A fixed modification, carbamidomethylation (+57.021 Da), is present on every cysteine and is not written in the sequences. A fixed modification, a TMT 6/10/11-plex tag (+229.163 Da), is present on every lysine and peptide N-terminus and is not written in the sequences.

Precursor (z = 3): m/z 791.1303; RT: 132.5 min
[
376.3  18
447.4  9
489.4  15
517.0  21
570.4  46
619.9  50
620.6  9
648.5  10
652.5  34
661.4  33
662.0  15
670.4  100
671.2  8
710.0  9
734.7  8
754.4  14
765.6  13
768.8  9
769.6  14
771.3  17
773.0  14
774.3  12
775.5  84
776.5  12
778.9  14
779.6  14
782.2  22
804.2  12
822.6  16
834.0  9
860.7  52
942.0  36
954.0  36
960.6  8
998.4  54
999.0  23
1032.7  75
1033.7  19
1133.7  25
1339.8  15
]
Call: CLHVVTEAVTPLGIYLK
Chance of being right: 99%
Precursor mass error: -2.5 ppm; Matched intensity: 72%; Backbone bonds with an ion: 8 of 16; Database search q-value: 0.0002; Taxon: Homo sapiens; Precursor neutral mass: 2370.369 Da
Annotated peaks:
[
376.3  18 "y1+"
447.4  9 "none"
489.4  15 "y2+"
517.0  21 "y7++"
570.4  46 "b8++"
619.9  50 "b9++"
620.6  9 "none"
648.5  10 "none"
652.5  34 "y3+"
661.4  33 "y16+++ or b10-H2O++"
662.0  15 "none"
670.4  100 "b10++"
671.2  8 "none"
710.0  9 "b11-H2O++"
734.7  8 "none"
754.4  14 "none"
765.6  13 "y4+"
768.8  9 "none"
769.6  14 "none"
771.3  17 "none"
773.0  14 "none"
774.3  12 "none"
775.5  84 "b12++"
776.5  12 "none"
778.9  14 "none"
779.6  14 "none"
782.2  22 "none"
804.2  12 "b13++"
822.6  16 "y5+"
834.0  9 "none"
860.7  52 "b14++"
942.0  36 "b15++"
954.0  36 "none"
960.6  8 "none"
998.4  54 "b16++"
999.0  23 "none"
1032.7  75 "y7+"
1033.7  19 "y7+ 13C"
1133.7  25 "y8+"
1339.8  15 "b10+"
]

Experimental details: Species of origin: Homo sapiens. For digestion, trypsin was used. Fragmentation: CID; instrument: Orbitrap Fusion Lumos. Fragment tolerance: 0.5 m/z.